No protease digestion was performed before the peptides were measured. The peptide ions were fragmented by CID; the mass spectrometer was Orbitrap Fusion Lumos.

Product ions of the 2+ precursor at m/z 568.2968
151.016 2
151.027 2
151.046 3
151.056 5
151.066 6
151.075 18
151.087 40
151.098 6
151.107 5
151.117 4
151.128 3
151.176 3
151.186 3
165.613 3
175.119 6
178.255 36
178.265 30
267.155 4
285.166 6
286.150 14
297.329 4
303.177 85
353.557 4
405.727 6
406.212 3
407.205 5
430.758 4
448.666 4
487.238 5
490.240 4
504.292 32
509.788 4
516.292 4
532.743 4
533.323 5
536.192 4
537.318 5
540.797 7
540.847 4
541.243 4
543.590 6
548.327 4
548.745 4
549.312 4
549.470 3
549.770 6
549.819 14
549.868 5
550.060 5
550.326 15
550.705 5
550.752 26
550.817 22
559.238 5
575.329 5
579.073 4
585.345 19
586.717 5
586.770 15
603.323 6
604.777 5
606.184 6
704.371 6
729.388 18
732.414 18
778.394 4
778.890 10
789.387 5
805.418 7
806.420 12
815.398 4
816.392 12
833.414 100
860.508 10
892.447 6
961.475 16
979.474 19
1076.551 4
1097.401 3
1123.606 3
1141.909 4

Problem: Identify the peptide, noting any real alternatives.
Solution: RSYPVTEQR (prob. 0.99)

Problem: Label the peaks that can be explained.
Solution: [(833.414, "b7"), (303.177, "y2"), (979.474, "y8"), (729.388, "y6"), (961.475, "b8"), (286.150, "y2-NH3"), (816.392, "b7-NH3"), (805.418, "a7"), (704.371, "b6"), (892.447, "y7"), (175.119, "y1"), (285.166, "y2-H2O"), (603.323, "b5"), (575.329, "a5"), (407.205, "b3"), (815.398, "b7-H2O"), (490.240, "y8 2+")]